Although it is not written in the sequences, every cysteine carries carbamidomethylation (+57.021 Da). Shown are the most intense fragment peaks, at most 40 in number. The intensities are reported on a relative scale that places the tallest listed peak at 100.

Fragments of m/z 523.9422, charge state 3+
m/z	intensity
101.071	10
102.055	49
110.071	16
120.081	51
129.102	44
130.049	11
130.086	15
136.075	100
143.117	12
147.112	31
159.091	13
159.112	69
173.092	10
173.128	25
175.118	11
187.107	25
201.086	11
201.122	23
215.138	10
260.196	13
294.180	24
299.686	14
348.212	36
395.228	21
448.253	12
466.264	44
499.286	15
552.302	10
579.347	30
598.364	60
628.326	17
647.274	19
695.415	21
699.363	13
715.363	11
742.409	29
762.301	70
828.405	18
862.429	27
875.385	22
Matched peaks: imm(Q) (101.071); imm(E) (102.055); b2-H2O++ (120.081); y1-H2O (129.102); y1-NH3 (130.086); imm(Y) (136.075); y1 (147.112); y2 (294.180); y3 (395.228); y4-H2O (448.253); y4 (466.264); b4 (499.286); y5 (579.347); b5 (628.326); b6 (699.363); y6 (742.409); b7 (828.405)
Possible peptides:
* KQELEAEYLATFK | 99%
Modifications: none; Formula: C72H112N16O23; Calculated monoisotopic mass: 1568.8086 Da; Mass error: -2.5 ppm; Matched intensity: 49%; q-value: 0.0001; Protein match: Sorting nexin (LOC116301225, A0A6P8IHR3); Observed mass: 1568.805 Da; Cleavage: one end was not made by the enzyme; Order taken from the database: K1-L4

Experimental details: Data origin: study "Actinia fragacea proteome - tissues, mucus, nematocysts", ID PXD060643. The sample was sourced from Actinia fragacea. SDT lysis with sonication (tissues homogenised), FASP with trypsin digestion, C18 desalting; nano-LC-MS/MS on PepMap C18 column, Q Exactive HF, positive mode, data-dependent top-15 acquisition. Experimental condition: extract: SDT buffer protein extract, trypsin digest. Digestion of the proteins employed trypsin. The peptide ions were fragmented by HCD; the mass spectrometer was Q Exactive HF.